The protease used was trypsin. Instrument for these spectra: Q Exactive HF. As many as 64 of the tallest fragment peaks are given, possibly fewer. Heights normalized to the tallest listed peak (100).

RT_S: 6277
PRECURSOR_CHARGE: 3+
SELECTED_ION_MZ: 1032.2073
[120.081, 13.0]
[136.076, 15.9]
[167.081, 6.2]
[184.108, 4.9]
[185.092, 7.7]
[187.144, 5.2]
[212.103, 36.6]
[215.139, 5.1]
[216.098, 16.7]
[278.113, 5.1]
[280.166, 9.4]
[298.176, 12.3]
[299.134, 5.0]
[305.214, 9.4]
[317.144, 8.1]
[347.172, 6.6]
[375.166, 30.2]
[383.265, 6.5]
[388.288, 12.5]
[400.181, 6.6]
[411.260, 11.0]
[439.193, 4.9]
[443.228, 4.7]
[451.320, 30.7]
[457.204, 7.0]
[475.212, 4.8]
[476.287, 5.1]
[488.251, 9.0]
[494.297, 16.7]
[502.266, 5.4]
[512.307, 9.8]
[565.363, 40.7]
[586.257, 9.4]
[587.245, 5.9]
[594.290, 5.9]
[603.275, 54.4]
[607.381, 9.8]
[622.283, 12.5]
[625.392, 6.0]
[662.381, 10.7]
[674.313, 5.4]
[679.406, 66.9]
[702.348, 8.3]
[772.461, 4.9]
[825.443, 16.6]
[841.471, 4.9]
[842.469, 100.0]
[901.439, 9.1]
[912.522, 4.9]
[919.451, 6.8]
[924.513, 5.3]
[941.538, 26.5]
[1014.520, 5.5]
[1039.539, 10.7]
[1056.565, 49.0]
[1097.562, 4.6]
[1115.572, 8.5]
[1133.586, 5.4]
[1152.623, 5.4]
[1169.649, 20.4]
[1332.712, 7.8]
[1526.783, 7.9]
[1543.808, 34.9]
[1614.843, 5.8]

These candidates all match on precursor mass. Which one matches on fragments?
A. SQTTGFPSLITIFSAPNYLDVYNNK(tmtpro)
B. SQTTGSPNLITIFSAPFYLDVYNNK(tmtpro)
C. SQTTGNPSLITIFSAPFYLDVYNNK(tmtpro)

Candidate A.

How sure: very strong, 99%
Annotated peaks: 120.081 immonium F; 136.076 immonium Y; 167.081 int(PS-H2O); 184.108 int(PN-CO); 185.092 int(PS); 187.144 int(IT-CO); 212.103 int(PN); 215.139 int(IT); 216.098 b_2; 278.113 int(NY); 280.166 int(PSL-H2O); 298.176 int(PSL); 299.134 b_3-H2O; 305.214 whole tag; 317.144 b_3; 375.166 int(PNY); 400.181 b_4-H2O; 411.260 int(PSLI); 451.320 y_1; 457.204 b_5-H2O; 475.212 b_5; 488.251 int(PNYL); 512.307 int(PSLIT); 565.363 y_2; 594.290 a_6; 603.275 int(PNYLD); 622.283 b_6; 625.392 int(PSLITI); 662.381 y_3-NH3; 679.406 y_3; 702.348 int(PNYLDV); 825.443 y_4-NH3; 842.469 y_4; 901.439 b_9-H2O; 919.451 b_9; 924.513 y_5-NH3; 941.538 y_5; 1014.520 b_10-H2O; 1039.539 y_6-NH3; 1056.565 y_6; 1115.572 b_11-H2O; 1133.586 b_11; 1152.623 y_7-NH3; 1169.649 y_7; 1332.712 y_8; 1526.783 y_10-NH3; 1543.808 y_10; 1614.843 y_11